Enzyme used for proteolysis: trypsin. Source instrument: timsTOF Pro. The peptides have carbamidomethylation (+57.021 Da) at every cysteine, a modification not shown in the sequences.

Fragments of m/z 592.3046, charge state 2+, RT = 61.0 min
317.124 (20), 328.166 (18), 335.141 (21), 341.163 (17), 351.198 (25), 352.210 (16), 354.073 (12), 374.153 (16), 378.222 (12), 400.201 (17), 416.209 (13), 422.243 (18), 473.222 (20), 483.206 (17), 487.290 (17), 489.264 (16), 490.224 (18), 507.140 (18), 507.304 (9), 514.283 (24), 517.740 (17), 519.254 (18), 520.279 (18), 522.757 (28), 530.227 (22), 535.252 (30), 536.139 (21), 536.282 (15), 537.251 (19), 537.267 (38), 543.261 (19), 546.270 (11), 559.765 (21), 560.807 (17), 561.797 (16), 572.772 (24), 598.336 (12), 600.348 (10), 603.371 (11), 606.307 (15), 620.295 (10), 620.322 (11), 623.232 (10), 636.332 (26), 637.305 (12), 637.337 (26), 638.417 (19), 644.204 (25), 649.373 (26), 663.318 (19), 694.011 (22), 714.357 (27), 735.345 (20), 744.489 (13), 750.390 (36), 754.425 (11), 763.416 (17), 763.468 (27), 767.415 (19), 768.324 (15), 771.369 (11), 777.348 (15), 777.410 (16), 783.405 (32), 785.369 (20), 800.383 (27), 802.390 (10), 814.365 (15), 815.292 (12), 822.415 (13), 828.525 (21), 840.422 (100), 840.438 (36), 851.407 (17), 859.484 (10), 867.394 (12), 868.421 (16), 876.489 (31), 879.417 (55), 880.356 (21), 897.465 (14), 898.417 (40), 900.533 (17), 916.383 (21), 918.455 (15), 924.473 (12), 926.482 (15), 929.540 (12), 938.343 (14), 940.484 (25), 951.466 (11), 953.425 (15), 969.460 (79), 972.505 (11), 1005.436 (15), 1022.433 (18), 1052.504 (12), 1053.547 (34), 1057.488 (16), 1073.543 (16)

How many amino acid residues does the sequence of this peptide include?
It has 11 residues.

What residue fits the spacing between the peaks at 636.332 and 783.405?
Gap: 147.073 | Match: phenylalanine (F) | Residue mass: 147.068

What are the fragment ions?
- y(8), 840.422
- y(9), 969.460
- y(5), 537.267
- y(7), 783.405
- y(6), 636.332
- y(3), 351.198
- y(5)-H2O, 519.254
- y(4), 422.243
- y(8)-H2O, 822.415
- y(10)-H2O, 1052.504
- y(9)-H2O, 951.466

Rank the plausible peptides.
* ITEGFVDAFGK (confidence 0.99)